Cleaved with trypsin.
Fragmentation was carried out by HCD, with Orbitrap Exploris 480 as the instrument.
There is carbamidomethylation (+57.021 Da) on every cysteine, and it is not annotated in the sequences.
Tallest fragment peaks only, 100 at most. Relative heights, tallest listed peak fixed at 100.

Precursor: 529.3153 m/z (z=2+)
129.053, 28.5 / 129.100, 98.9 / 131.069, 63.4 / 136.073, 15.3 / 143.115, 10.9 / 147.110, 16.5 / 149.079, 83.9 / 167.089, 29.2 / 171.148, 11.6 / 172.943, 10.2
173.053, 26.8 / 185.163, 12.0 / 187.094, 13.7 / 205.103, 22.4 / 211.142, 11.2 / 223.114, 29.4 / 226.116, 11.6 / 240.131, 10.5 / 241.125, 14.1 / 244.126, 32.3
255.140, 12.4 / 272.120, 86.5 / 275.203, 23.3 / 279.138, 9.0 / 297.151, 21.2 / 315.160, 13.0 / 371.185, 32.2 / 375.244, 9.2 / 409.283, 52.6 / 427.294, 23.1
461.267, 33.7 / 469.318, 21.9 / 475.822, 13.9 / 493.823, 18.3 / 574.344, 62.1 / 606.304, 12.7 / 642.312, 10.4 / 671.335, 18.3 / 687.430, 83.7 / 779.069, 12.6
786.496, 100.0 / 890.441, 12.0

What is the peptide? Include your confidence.
1. DGVVLIGEKK, 0.99

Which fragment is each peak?
mz,ion
147.110,y1
275.203,y2
461.267,y4
574.344,y5
687.430,y6
786.496,y7
173.053,b2
272.120,b3
371.185,b4
129.100,y1-H2O
244.126,a3
297.151,int(GEK-H2O)
315.160,int(GEK)

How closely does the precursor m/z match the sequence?
We calculate m/z 529.3162, so the error is -1.8 ppm.

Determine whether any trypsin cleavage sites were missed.
Missed cleavage count: 1; located after K9.

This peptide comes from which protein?
Proteasome subunit alpha type-4-A (PAC1, O81148), residues 41 to 50.

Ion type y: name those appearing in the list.
y1, y2, y4, y5, y6 and y7.